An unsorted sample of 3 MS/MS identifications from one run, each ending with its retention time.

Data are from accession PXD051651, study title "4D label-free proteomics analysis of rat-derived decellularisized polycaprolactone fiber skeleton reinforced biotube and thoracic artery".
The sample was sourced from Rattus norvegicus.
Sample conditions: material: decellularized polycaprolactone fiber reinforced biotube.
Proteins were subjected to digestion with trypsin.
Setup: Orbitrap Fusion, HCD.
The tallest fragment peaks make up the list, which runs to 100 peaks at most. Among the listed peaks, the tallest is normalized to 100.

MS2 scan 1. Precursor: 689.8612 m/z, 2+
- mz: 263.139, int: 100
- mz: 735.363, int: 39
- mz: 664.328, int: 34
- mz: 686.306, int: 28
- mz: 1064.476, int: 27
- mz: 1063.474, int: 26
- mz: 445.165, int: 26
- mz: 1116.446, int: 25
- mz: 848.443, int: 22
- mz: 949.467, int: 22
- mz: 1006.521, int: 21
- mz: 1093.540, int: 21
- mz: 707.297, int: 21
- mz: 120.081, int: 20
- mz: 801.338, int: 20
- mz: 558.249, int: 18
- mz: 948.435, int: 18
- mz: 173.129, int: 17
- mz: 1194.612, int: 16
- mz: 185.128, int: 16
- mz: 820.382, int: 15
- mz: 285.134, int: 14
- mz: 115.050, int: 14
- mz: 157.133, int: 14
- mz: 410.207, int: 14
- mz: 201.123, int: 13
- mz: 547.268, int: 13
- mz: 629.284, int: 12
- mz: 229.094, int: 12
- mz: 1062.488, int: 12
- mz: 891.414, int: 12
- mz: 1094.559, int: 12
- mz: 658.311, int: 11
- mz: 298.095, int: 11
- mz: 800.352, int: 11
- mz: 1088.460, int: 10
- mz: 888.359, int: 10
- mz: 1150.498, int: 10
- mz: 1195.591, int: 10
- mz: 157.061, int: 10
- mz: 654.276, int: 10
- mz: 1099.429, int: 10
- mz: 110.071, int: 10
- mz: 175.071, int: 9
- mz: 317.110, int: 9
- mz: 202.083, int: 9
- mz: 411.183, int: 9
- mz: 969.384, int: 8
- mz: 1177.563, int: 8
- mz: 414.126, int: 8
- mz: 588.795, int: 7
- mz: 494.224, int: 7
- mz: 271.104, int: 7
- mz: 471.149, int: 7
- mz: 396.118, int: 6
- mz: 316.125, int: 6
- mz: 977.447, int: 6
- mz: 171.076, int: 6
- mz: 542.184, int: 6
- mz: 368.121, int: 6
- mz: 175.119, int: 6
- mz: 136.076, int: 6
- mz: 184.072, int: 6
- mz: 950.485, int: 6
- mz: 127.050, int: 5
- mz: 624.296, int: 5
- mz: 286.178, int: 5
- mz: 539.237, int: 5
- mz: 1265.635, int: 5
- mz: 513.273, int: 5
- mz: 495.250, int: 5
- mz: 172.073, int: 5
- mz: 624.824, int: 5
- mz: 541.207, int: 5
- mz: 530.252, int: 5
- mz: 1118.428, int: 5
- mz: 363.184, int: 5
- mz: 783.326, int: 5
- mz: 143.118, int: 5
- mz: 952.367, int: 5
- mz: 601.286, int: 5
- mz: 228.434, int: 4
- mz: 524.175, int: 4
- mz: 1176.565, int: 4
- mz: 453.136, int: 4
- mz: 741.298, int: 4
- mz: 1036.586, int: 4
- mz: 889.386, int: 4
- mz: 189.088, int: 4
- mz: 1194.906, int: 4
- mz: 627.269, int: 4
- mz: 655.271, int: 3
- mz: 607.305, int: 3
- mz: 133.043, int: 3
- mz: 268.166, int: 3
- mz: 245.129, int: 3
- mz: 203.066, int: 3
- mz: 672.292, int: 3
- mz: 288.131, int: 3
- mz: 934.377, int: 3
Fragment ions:
ion	m/z
y1	175.119
y3	363.184
y4	494.224
y5	607.305
y6	664.328
y7	735.363
y8	848.443
y10	1006.521
y11	1093.540
y11^2	547.268
y12	1194.612
y13	1265.635
b2	185.128
b3	286.178
y10-NH3^2	495.250
y12-H2O	1176.565
y12-NH3	1177.563
y12-H2O^2	588.795
b3-H2O	268.166
b6-H2O	513.273
a2	157.133
Best hit: LATSGTLAGIMGMR (0.99)
Elution time: 73.1 minutes

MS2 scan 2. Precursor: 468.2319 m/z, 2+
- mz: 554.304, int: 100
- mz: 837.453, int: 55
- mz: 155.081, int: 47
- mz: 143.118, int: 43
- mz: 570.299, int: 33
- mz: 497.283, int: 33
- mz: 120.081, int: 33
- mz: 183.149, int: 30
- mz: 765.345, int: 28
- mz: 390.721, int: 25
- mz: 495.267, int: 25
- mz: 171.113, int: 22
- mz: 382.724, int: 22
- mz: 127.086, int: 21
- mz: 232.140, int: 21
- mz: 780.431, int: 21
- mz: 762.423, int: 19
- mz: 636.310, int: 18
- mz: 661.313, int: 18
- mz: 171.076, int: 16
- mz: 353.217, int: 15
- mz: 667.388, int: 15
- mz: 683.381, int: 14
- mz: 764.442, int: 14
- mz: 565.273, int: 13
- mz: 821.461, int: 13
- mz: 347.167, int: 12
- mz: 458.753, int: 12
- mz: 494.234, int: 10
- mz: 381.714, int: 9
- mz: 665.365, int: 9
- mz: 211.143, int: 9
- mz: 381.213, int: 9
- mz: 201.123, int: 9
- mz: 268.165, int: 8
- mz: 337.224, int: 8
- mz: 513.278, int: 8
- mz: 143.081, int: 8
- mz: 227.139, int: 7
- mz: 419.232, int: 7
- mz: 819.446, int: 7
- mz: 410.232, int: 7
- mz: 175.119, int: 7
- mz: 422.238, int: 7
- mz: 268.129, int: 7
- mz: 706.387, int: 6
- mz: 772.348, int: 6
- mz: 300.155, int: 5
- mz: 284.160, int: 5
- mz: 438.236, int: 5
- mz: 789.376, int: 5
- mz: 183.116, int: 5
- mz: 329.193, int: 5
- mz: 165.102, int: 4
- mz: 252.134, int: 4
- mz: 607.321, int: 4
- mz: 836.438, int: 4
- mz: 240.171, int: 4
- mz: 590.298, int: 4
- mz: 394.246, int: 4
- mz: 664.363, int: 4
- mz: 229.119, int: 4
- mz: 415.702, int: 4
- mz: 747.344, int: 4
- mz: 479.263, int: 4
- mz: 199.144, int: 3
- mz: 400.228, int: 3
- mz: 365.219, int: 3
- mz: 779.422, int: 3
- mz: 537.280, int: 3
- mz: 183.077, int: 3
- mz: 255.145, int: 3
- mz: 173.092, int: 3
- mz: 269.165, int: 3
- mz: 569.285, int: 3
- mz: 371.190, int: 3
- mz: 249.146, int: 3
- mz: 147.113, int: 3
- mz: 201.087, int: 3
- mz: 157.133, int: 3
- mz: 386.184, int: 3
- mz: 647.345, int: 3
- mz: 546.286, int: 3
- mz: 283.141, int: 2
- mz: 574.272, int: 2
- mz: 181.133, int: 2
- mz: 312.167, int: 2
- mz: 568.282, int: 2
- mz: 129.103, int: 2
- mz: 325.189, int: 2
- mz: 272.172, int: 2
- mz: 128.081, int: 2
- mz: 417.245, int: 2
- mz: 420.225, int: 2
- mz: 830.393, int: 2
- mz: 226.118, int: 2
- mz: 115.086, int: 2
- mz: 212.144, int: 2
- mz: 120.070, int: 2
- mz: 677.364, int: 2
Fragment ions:
ion	m/z
y1	175.119
y2	232.140
y3	347.167
y4	494.234
y5	565.273
y5^2	283.141
y6	636.310
y7	765.345
b2	171.113
b3	300.155
b4	371.190
y7-H2O	747.344
a2	143.118
imm F	120.081
Best hit: AVEAAFN[Deamidated]GR (0.99)
Elution time: 14.8 minutes

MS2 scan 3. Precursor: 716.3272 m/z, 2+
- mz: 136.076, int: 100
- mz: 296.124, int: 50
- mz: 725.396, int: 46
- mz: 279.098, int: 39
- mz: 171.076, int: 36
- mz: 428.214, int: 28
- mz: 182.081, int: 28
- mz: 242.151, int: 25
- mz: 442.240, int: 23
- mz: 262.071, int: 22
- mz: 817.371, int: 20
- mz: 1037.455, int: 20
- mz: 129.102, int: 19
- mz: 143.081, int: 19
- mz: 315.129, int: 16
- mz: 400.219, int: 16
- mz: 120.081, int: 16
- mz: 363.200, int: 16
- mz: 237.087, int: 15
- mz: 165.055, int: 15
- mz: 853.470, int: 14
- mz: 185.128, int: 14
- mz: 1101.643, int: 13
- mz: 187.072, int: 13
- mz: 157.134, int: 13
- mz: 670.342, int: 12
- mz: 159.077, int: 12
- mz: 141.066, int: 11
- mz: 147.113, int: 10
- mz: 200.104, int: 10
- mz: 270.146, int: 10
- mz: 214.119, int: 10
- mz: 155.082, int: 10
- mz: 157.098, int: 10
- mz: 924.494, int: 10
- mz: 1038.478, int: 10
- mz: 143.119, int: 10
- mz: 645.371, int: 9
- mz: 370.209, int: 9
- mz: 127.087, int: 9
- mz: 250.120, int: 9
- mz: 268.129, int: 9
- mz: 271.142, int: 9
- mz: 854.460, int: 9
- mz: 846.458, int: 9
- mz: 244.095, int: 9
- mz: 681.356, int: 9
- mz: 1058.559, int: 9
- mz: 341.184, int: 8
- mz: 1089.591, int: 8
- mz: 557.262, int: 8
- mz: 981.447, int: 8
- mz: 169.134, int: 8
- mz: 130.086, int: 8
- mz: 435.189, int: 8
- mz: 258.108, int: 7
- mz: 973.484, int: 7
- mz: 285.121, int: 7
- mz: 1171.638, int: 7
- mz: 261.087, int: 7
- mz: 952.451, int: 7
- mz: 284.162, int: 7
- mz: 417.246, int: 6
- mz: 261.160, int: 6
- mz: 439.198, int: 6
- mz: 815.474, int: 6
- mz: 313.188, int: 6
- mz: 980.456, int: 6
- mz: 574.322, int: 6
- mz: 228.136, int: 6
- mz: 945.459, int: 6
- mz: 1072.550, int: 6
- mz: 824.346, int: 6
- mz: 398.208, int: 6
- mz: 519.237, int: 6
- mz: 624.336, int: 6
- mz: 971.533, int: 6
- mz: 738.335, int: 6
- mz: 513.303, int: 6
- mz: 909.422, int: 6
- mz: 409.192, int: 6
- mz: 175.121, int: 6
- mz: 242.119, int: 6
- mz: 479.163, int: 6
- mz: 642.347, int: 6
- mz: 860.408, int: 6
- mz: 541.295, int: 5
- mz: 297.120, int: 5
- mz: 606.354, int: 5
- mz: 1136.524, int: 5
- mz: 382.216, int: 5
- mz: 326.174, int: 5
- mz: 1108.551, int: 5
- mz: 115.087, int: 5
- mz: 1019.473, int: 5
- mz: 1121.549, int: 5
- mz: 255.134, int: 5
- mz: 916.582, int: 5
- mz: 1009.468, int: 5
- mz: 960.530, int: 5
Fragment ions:
ion	m/z
y1	182.081
y2	296.124
b2	185.128
b3	313.188
b4	428.214
b5	541.295
b6	670.342
b7	817.371
b8	980.456
b9	1037.455
b10	1136.524
y2-NH3	279.098
y4-NH3	435.189
a2	157.134
a4	400.219
a5	513.303
a6	642.347
a8	952.451
a9	1009.468
int. GVN	271.142
int. AQD	315.129
imm Y	136.076
Best hit: IAQDLEM[Oxidation]YGVNY (0.99)
Elution time: 70.8 minutes